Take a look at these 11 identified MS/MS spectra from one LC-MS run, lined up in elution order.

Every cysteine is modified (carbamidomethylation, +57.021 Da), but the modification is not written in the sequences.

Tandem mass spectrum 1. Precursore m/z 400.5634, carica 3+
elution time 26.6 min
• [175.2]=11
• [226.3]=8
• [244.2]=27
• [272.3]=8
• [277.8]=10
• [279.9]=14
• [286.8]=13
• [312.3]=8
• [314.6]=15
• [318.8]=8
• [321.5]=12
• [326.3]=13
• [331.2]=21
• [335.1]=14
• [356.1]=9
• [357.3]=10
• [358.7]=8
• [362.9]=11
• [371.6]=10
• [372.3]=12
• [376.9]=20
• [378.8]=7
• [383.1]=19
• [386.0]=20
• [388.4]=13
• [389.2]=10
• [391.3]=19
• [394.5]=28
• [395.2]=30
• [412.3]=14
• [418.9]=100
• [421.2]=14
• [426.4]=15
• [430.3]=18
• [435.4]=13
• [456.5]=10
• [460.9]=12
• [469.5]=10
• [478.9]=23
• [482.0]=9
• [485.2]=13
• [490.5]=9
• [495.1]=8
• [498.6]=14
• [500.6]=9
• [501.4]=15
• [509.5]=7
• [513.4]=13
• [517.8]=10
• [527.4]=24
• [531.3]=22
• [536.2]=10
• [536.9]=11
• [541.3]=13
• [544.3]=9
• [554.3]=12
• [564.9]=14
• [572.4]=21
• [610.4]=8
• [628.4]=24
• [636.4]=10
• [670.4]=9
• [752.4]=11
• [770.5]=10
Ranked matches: {"AKRESPTVSPK": "firm, 99%"}
Precursor error: +1.2 ppm
Bond coverage: 7 of 10
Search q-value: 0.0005
Peaks accounted for:
y2 244.2
y6 628.4
b10++ 527.4
b9++ 478.9
y5 531.3
b5 572.4
y3 331.2
b7++ 386.0
y4 430.3
y4-H2O 412.3
y10++ 564.9
b6++ 335.1
b5++ 286.8
b8++ 435.4
b7 770.5
y2-H2O 226.3
y6-H2O 610.4

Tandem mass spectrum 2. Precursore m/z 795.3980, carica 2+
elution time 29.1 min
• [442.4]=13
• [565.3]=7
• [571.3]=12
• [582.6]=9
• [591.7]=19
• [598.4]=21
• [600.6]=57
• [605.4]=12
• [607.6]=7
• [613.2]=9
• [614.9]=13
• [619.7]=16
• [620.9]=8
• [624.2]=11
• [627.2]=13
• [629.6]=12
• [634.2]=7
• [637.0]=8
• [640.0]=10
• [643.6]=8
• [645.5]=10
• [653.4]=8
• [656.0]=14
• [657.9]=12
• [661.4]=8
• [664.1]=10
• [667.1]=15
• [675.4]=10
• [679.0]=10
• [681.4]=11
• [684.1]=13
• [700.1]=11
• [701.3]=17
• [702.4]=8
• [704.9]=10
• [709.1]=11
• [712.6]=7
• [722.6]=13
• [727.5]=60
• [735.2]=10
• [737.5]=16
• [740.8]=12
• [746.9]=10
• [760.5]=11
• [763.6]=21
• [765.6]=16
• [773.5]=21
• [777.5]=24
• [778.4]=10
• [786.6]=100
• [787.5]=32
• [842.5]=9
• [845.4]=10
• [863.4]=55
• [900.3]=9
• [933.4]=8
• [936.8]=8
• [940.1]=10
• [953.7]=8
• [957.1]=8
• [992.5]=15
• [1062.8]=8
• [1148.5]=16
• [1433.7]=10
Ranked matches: {"STSDQTKDERPIGR": "firm, 99%"}
Precursor error: +0.6 ppm
Bond coverage: 6 of 13
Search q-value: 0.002
Peaks accounted for:
parent-H2O++ 786.6
y6 727.5
y10++ 600.6
b8 863.4
y5 598.4
b10 1148.5
b9 992.5
y4 442.4
y11++ 657.9
b8-H2O 845.4
y7 842.5

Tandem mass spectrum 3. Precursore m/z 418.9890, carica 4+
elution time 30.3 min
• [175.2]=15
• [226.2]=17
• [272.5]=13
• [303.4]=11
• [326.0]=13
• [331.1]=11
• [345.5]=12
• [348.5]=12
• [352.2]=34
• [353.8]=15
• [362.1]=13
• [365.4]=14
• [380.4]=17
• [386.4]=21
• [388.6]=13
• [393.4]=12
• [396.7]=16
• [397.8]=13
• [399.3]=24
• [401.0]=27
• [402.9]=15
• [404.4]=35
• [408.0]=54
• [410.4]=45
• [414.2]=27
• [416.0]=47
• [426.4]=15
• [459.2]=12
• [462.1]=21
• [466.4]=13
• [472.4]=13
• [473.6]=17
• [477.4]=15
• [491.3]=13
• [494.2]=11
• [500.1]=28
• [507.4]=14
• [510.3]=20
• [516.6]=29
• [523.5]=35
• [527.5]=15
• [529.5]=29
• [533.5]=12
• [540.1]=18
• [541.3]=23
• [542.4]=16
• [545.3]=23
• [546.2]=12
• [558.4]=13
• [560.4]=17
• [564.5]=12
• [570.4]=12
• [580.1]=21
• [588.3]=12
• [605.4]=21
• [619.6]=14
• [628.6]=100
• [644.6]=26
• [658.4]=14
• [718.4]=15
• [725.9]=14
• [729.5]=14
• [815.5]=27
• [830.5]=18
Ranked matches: {"SSDKPLSKTALKNQR": "firm, 99%"}
Precursor error: +0.1 ppm
Bond coverage: 7 of 14
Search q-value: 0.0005
Peaks accounted for:
y11++ 628.6
y7++ 416.0
y9++ 523.5
y4 545.3
y10++ 580.1
y7 830.5
y1 or b2 175.2
y5 658.4
y6 729.5

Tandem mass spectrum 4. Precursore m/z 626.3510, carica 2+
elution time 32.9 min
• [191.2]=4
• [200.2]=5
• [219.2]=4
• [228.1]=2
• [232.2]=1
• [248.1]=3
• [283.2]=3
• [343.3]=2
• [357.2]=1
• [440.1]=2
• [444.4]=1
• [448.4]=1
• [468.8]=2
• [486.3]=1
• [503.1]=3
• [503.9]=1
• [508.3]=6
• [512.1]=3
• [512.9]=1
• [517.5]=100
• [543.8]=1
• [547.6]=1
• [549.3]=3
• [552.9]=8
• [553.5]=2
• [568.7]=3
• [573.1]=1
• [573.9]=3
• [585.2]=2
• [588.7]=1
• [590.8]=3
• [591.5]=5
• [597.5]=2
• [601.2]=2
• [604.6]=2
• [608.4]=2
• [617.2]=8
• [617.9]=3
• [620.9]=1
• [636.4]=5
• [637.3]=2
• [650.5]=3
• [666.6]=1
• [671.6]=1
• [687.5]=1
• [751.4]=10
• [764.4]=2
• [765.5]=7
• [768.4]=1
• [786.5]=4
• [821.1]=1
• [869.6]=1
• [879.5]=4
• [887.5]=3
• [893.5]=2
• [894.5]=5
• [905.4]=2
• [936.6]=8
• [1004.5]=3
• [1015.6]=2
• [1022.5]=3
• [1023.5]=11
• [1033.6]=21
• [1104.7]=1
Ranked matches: {"FAPGKTTTTVTK": "firm, 99%"}
Precursor error: +0.3 ppm
Bond coverage: 8 of 11
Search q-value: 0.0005
Peaks accounted for:
y10++ 517.5
y10 1033.6
y7 751.4
y11++ 552.9
parent-H2O++ 617.2
y9 936.6
y10-H2O++ 508.3
b8-H2O 786.5
a2 191.2
b2 219.2
y8 879.5
y2 248.1
b10 1004.5
b9-H2O 887.5
y5 549.3
y6 650.5

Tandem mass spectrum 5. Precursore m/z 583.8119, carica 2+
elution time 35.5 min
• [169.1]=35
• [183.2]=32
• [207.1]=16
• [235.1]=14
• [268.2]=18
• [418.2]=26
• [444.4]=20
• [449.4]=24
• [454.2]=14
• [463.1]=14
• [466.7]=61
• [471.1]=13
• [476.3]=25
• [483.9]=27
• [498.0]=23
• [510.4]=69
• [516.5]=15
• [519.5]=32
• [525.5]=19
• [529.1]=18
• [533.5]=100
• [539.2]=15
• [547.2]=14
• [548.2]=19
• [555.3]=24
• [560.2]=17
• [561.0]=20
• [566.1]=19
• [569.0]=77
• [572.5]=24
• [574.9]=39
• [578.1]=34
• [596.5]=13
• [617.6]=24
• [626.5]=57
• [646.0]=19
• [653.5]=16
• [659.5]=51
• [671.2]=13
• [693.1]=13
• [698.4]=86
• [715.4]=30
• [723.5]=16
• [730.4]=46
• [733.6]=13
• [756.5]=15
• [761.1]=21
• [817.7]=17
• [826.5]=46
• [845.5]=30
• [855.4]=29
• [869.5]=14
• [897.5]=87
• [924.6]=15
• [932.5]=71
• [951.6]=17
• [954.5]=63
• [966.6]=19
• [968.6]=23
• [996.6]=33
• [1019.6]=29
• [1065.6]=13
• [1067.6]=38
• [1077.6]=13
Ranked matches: {"FSSDASKVVAR": "firm, 99%"}
Precursor error: +0.1 ppm
Bond coverage: 7 of 10
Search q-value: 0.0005
Peaks accounted for:
y9 932.5
y10++ 510.4
y9++ 466.7
y6 659.5
y7 730.4
parent-H2O++ 574.9
y8 845.5
y10 1019.6
y5-NH3 555.3
y5 572.5
y4 444.4
a2 207.1
b7 723.5
b2 235.1

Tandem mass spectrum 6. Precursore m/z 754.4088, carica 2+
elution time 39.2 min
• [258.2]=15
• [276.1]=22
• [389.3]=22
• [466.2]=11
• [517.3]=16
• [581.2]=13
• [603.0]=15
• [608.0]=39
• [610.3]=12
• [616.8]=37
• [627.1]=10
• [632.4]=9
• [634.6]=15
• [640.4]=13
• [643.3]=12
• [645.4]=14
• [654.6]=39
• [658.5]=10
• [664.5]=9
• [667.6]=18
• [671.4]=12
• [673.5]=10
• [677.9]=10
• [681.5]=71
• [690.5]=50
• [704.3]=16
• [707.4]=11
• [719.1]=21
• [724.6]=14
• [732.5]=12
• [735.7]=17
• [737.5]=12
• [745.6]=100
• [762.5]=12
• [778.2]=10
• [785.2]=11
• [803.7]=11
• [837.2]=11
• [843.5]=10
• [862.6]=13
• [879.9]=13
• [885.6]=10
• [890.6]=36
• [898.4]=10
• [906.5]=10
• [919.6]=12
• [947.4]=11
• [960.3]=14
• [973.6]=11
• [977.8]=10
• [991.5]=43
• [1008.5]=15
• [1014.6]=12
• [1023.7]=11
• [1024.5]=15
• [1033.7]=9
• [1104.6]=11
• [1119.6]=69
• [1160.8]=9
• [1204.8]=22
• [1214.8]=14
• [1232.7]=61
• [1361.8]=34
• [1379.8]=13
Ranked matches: {"AEFAERSVTKLEK": "firm, 99%"}
Precursor error: -0.8 ppm
Bond coverage: 9 of 12
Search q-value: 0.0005
Peaks accounted for:
parent-H2O++ 745.6
b12++ 681.5
b10 1119.6
b11 1232.7
b9 991.5
y11++ 654.6
b11++ 616.8
b8 890.6
b12 1361.8
y3 389.3
y2 276.1
y12++ 719.1
y4 517.3
b6 704.3
y2-H2O 258.2
y10 1160.8

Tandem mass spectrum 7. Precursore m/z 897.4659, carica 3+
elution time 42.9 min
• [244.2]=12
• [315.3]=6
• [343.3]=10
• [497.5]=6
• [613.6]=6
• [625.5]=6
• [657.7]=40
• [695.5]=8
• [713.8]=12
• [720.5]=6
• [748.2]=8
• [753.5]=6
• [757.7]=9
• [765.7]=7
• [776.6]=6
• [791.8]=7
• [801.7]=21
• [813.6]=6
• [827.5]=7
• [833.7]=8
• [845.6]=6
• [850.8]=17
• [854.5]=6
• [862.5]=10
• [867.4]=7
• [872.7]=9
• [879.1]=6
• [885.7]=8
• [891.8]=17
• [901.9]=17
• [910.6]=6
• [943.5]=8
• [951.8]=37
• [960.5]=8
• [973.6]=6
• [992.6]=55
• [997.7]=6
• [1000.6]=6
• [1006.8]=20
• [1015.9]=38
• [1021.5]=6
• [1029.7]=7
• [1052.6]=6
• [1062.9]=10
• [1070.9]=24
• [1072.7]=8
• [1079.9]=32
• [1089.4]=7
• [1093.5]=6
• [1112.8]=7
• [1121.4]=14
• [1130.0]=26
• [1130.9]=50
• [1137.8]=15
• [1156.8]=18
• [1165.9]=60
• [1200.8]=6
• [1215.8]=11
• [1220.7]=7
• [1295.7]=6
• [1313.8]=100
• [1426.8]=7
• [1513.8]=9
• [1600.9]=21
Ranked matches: {"SSSVATQQTTVSSIPSHPSIAGKTYR": "firm, 99%"}
Precursor error: +3.2 ppm
Bond coverage: 13 of 25
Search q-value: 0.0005
Peaks accounted for:
y12 1313.8
y22++ 1165.9
y9 992.6
y12++ 657.7
y19++ 1015.9
y18++ 951.8
y20++ 1079.9
y21++ 1130.0
y20-H2O++ or y20-NH3++ 1070.9
y15 1600.9
y19-H2O++ 1006.8
y22-H2O++ 1156.8
y16++ 850.8
parent-H2O+++ 891.8
y21-H2O++ 1121.4
y13++ 713.8
b3-H2O 244.2
b22++ 1062.9
a9 862.5
b4-H2O 343.3
b9-H2O 872.7
y14 1513.8
y14++ 757.7
y24-H2O+++ or b25-H2O+++ 833.7
b11-H2O 1072.7
y6 695.5
y13 1426.8
y10-NH3 1112.8
y12-H2O 1295.7
b10-H2O 973.6

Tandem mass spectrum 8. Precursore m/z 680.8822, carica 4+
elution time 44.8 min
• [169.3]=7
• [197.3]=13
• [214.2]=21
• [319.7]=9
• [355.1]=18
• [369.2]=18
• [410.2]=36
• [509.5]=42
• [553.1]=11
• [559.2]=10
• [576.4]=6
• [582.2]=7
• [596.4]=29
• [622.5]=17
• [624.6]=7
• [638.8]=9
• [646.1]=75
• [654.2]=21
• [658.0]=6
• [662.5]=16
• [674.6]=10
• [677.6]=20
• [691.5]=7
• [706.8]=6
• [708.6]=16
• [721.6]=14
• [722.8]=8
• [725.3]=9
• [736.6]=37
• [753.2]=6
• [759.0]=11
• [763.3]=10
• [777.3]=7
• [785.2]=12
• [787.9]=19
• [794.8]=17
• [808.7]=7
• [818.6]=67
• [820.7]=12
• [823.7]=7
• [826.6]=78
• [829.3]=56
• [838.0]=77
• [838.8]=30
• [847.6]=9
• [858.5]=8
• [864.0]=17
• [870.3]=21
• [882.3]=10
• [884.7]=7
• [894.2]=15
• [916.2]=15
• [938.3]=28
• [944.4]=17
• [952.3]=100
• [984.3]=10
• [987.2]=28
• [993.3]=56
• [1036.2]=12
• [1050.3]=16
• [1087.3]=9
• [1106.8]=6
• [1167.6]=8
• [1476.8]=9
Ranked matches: {"SKRPAPVPTATPRIDSPMPVIPHQK": "firm, 99%"}
Precursor error: +1.5 ppm
Bond coverage: 10 of 24
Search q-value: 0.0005
Peaks accounted for:
b18++ 952.3
b16++ 838.0
y7 818.6
b16-H2O++ 829.3
y18++ 993.3
y4 509.5
b7 736.6
y7++ 410.2
b7++ 369.2
b15++ 794.8
y5 622.5
b20++ 1050.3
a7 708.6
y18+++ 662.5
y16++ 894.2
y6 721.6
y18-H2O++ 984.3
b16+++ 559.2
b6++ 319.7
y15++ 858.5
y6 iso1 722.8

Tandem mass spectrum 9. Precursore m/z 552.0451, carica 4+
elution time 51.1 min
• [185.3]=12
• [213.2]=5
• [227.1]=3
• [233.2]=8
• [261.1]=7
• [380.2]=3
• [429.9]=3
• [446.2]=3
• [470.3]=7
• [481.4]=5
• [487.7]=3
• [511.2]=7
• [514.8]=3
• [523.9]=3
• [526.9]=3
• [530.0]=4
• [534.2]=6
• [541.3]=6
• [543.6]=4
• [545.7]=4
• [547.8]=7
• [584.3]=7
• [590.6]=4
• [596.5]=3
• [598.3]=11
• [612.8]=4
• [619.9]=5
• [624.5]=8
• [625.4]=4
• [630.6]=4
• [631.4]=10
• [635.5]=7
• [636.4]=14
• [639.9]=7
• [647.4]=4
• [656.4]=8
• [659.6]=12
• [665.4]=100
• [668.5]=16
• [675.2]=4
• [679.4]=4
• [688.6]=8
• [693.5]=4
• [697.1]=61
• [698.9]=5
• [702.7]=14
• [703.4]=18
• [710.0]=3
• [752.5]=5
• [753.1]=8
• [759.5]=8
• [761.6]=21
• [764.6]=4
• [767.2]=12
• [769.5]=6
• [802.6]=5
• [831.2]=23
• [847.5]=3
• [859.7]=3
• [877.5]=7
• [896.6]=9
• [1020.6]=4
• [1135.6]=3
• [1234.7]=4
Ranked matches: {"VLSNMGAHFGGYLVKAEQKR": "firm, 99%"}
Precursor error: -0.5 ppm
Bond coverage: 11 of 19
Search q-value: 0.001
Peaks accounted for:
y18+++ or b13-H2O++ 665.4
y19-H2O+++ or y19-NH3+++ 697.1
y15++ 831.2
y19+++ 702.7
y17+++ 636.4
a2 185.3
y13++ 767.2
y16+++ 598.3
y5 631.4
y16++ 896.6
y6 759.5
b6-H2O 584.3
b2 213.2
y14++ 802.6
b12 1234.7
y6++ 380.2
y10++ 596.5

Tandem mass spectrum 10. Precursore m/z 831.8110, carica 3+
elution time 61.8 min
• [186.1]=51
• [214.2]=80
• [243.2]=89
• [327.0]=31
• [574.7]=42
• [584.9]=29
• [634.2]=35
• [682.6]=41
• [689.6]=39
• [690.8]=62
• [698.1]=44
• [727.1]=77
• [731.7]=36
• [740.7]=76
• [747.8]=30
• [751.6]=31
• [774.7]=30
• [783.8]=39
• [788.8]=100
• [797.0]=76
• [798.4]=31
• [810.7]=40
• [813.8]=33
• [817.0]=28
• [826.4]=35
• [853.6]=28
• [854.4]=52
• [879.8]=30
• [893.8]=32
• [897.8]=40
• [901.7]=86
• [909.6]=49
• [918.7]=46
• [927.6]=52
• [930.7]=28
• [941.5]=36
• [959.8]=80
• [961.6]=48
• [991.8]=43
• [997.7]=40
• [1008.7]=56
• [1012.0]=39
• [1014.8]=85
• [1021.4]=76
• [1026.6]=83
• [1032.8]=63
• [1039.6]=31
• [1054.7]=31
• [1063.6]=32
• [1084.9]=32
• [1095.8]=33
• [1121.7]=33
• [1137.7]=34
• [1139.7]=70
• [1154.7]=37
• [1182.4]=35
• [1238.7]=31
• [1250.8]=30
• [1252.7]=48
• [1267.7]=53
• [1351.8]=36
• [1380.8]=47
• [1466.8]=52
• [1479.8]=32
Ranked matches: {"IVLKPEAKEEENVLLVDLKQSV": "firm, 99%"}
Precursor error: +0.4 ppm
Bond coverage: 12 of 21
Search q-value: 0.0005
Peaks accounted for:
y8 901.7
y9 1014.8
b13++ 740.7
b14++ 797.0
b9 1008.7
b12 1380.8
y5 574.7
y6 689.6
b11++ 634.2
b10 1137.7
y19++ 1084.9
b13 1479.8
b7 751.6
b8 879.8
b15++ 853.6

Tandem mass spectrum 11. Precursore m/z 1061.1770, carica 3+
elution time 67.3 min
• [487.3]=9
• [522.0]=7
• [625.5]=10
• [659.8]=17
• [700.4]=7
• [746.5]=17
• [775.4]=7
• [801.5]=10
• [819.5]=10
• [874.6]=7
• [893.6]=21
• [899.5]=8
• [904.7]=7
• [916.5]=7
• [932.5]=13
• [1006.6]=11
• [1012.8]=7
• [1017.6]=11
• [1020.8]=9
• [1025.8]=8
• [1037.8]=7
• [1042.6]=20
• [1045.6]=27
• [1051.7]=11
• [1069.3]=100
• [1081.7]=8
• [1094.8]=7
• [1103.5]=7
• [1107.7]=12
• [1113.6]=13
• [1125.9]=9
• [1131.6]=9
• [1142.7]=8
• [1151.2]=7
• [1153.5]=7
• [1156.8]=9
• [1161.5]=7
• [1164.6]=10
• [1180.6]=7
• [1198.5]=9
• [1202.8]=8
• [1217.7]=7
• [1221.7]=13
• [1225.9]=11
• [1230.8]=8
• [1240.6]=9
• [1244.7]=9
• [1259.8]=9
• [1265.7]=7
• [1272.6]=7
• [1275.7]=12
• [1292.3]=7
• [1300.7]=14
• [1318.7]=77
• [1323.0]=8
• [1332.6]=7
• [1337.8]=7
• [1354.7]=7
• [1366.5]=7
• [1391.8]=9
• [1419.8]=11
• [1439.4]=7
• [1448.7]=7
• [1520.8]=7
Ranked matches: {"FCLPEGVELPPGDYSTTPGGTLFGTTPGGTR": "good, 90%"}
Precursor error: +0.6 ppm
Bond coverage: 14 of 30
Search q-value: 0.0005
Peaks accounted for:
y22++ 1069.3
y14 1318.7
b9 1045.6
y9 893.6
y8 746.5
y14++ 659.8
y14-H2O 1300.7
y13 1221.7
b8 932.5
y11 1107.7
y15 1419.8
y10 1006.6
y12 1164.6
y23++ 1125.9
y5 487.3
y21++ 1020.8
b10 1142.7
y25-H2O++ 1230.8
y16 1520.8
y27++ 1332.6
a7 775.4

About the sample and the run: Species sampled: Pogona vitticeps. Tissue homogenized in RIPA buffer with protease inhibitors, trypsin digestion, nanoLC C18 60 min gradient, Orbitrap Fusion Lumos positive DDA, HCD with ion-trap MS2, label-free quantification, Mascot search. Protease used: trypsin. The instrument used was Orbitrap Fusion Lumos. Fragment masses are of low resolution, good to about 0.5 m/z.